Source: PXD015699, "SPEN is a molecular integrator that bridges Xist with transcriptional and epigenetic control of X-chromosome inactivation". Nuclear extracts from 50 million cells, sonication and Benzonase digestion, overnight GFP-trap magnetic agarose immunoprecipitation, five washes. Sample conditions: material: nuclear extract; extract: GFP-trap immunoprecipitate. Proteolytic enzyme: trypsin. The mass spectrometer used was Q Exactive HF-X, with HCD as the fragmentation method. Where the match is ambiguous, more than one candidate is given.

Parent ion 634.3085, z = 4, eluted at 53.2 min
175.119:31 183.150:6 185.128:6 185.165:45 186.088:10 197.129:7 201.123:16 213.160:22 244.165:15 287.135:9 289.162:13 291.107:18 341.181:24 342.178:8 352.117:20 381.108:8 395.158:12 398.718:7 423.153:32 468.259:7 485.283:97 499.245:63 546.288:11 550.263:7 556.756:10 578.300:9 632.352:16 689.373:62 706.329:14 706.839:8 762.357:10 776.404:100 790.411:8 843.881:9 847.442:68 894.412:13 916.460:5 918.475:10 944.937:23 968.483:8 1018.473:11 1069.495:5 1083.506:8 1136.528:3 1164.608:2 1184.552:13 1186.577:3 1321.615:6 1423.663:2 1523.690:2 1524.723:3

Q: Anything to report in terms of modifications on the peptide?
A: None to report.

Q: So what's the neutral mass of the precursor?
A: It is 2533.205 Da, since (m/z − 1.00728) × 4 gives that value.

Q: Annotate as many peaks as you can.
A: y1 = 175.119, y4 = 546.288, y5^2+ = 342.178, y6^2+ = 398.718, y8 = 968.483, y9 = 1083.506, y10 = 1184.552, y11 = 1321.615, y13^2+ = 762.357, y14^2+ = 843.881, y15^2+ = 894.412, y16^2+ = 944.937, y17^2+ = 1018.473, b2 = 213.160, y2-NH3 = 287.135, a2 = 185.165

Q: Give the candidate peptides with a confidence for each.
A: IVANTFTTYTTHTDGDIHELER (0.99)

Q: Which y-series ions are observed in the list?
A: y1, y4, y5, y6, y8, y9, y10, y11, y13, y14, y15, y16 and y17.

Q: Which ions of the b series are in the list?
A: b2.

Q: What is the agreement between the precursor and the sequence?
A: The m/z should be 634.3094 in theory, so the error is -1.4 ppm.

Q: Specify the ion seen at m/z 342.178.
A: The signal at m/z 342.178 is annotated y5^2+: the last 5 residues (HELER), charge 2+.